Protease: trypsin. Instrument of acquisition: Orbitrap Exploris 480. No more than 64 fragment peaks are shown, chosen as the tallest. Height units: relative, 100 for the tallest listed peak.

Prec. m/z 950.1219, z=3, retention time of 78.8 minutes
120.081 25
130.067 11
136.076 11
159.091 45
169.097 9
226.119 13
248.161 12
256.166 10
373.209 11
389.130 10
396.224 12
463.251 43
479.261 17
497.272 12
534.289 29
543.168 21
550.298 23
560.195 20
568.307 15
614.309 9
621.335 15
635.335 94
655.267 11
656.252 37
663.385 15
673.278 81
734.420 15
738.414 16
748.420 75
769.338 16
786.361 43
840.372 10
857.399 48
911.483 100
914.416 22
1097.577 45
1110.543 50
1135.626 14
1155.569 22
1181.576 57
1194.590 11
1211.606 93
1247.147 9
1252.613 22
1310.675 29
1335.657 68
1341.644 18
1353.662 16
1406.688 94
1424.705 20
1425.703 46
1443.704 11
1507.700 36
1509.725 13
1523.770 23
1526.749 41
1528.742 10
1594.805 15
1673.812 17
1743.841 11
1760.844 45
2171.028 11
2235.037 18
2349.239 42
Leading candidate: IGGVSAEPPAEFWPALESFLDDM[Oxidation]PEK, probability 0.60
Observed mass: 2847.344 Da
Annotated peaks:
m/z 159.091: immonium W
m/z 1507.700: y13
m/z 120.081: immonium F
m/z 1155.569: b12
m/z 1341.644: b13
m/z 2235.037: y19
m/z 1509.725: b15
m/z 396.224: b5-H2O
m/z 1443.704: y13-CH4SO
m/z 373.209: y3
m/z 130.067: y2-NH3(2+)
m/z 2171.028: y19-CH4SO
m/z 614.309: b7